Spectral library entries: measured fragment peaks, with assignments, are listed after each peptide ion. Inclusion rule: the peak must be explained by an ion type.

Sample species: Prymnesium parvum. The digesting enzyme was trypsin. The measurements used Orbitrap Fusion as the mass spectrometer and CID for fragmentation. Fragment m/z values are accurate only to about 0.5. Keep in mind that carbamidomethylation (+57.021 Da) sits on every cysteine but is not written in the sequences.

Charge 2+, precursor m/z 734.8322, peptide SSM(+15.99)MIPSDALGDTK
322.0 3 b3+
420.2 3 y4+
453.1 7 b4+
533.4 3 y5+
538.2 12 a5+
548.2 3 b5-H2O+
566.2 49 b5+
604.3 3 y6+
725.9 20 p-H2O++
903.5 100 y9+
904.5 4 y9+ isotope
1016.6 6 y10+
1049.5 4 b10+
1221.5 5 b12+
Conf.: 90%
Close rivals: SSMM(+15.99)IPSDALGDTK - 10%

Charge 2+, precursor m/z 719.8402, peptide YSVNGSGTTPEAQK
464.4 14 b4+
572.4 35 y5+
591.4 12 b6-NH3+
665.2 12 b7+
673.2 18 y6+
710.8 100 p-H2O++
831.5 27 y8+
918.5 21 y9+
975.5 39 y10+
1089.4 12 y11+
Conf.: 99%